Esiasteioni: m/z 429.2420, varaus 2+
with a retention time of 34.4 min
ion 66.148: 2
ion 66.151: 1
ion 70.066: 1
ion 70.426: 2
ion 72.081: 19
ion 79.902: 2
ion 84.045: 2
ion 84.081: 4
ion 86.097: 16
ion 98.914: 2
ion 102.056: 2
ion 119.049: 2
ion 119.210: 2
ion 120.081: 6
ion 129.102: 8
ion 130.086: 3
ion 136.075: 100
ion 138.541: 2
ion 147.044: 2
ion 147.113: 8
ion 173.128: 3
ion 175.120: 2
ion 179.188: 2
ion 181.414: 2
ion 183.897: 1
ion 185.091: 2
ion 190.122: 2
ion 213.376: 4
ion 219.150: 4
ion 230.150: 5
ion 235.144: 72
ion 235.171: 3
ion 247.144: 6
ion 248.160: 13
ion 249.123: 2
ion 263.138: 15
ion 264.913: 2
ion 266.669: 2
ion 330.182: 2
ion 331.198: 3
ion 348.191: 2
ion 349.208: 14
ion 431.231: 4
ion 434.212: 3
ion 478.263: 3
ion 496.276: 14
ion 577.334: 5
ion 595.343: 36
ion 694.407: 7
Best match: YVVFTTK (confidence 99%)
Chemical formula: C42H64N8O11
Mass error: -0.0 ppm
Intensity explained: 84%
Bonds covered: 6 of 6
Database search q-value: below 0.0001
Residues the ladder does not order: none
What each peak is:
  147.113 y1
  248.160 y2
  349.208 y3
  496.276 y4
  595.343 y5
  694.407 y6
  263.138 b2
  129.102 y1-H2O
  130.086 y1-NH3
  230.150 y2-H2O
  331.198 y3-H2O
  478.263 y4-H2O
  577.334 y5-H2O
  235.144 a2
  219.150 int VF-CO
  247.144 int VF
  249.123 int FT
  330.182 int VFT-H2O
  348.191 int VFT
  72.081 Imm-V
  84.081 Imm-K-NH3
  120.081 Imm-F
  136.075 Imm-Y

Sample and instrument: Source species: Maribacter sp. MAR_2009_72. Sample conditions: strain: MAR_2009_72 (DSM 29384); material: cells; medium: HaHa_100V with 0.3 g/L casamino acids; treatment: galactose; dose: 2 g/L; time: harvest at OD600 0.25. The proteins were cleaved with trypsin. Measured on Q Exactive HF (HCD).